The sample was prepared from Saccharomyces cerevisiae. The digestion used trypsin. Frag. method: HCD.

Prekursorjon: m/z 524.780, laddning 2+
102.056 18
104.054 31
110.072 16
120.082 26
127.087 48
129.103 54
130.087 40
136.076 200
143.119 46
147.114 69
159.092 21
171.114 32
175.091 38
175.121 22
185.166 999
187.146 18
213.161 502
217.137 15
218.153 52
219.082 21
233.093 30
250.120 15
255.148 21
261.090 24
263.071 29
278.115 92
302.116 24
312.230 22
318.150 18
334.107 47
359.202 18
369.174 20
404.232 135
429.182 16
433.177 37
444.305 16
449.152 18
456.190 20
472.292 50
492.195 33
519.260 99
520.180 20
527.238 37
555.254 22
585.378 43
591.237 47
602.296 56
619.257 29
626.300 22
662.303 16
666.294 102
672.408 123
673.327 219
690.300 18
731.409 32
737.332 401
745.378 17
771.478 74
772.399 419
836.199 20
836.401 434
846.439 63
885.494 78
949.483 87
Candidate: VLVAM[Oxidation]DWAK
How sure: 0.99
PTMs: oxidation on M5; Intensity explained: 70%; Bond coverage: 8 of 8; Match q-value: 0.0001; From protein: External NADH-ubiquinone oxidoreductase 1, mitochondrial (NDE1, P40215); Taxon: Saccharomyces cerevisiae; Precursor neutral mass: 1047.545 Da
Assigned peaks:
147.114 → y1
218.153 → y2
404.232 → y3
519.260 → y4
666.294 → y5
737.332 → y6
369.174 → y6²⁺
836.401 → y7
949.483 → y8
213.161 → b2
312.230 → b3
129.103 → y1-H2O
130.087 → y1-NH3
602.296 → y5-CH4SO
772.399 → y7-CH4SO
185.166 → a2
143.119 → internal-VA-CO
171.114 → internal-VA
219.082 → internal-AM[Oxidation]
263.071 → internal-M[Oxidation]D
302.116 → internal-DW
318.150 → internal-VAM[Oxidation]
334.107 → internal-AM[Oxidation]D
433.177 → internal-VAM[Oxidation]D
449.152 → internal-M[Oxidation]DW
104.054 → M immonium
159.092 → W immonium
Apparently also in the isolation window: YNVSIISPR, 2+, precursor 524.80. Ions: y1 175.121, b2 278.115, y4 472.292, y5 585.378, y6 672.408, y7 771.478